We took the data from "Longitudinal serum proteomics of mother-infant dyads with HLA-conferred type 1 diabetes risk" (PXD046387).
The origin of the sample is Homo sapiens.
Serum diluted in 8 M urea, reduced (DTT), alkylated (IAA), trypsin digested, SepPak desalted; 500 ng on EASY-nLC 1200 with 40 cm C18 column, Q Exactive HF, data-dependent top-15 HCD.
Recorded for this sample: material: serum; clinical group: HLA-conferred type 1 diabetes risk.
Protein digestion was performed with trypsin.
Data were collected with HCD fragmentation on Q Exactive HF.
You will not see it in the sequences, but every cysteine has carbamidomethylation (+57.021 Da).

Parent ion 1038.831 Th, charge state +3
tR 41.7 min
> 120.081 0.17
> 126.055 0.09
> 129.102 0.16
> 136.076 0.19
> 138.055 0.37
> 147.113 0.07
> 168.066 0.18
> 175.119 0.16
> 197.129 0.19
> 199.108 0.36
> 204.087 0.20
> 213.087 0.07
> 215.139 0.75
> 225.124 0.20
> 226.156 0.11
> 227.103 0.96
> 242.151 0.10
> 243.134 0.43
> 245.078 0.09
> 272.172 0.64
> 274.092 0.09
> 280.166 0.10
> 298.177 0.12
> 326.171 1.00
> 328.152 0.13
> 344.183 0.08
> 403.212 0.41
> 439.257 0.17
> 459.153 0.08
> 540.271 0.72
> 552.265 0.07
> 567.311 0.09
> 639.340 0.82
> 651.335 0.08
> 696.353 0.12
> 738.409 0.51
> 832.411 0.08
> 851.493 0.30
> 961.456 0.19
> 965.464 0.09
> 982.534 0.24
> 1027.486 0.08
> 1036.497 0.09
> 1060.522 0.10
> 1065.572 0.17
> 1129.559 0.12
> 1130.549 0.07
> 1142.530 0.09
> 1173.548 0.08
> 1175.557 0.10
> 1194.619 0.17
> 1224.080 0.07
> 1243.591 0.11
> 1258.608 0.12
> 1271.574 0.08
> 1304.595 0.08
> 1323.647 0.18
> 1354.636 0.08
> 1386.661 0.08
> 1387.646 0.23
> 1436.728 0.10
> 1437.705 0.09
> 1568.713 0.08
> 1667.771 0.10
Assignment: ELTPEVLQEW[Dioxidation]LDELEEM[Oxidation]MLVVHMPR
Probability: 0.75
Other possibilities: anything else - 0.25
Annotated peaks: 326.171 b3-H2O | 227.103 int(PE) | 639.340 y5 | 215.139 a2 | 540.271 y4 | 272.172 y2 | 738.409 y6 | 243.134 b2 | 403.212 y3 | 199.108 int(TP) | 851.493 y7 | 982.534 y8 | 1387.646 y11 | 225.124 b2-H2O | 1065.572 y9-CH4SO | 1194.619 y10-CH4SO | 439.257 int(PEVL) | 175.119 y1 | 328.152 int(TPE) | 696.353 int(PEVLQE) | 1258.608 y10 | 1129.559 y9 | 242.151 int(LQ) | 567.311 int(PEVLQ) | 245.078 int(DE) | 344.183 b3 | 651.335 b6-H2O | 552.265 b5-H2O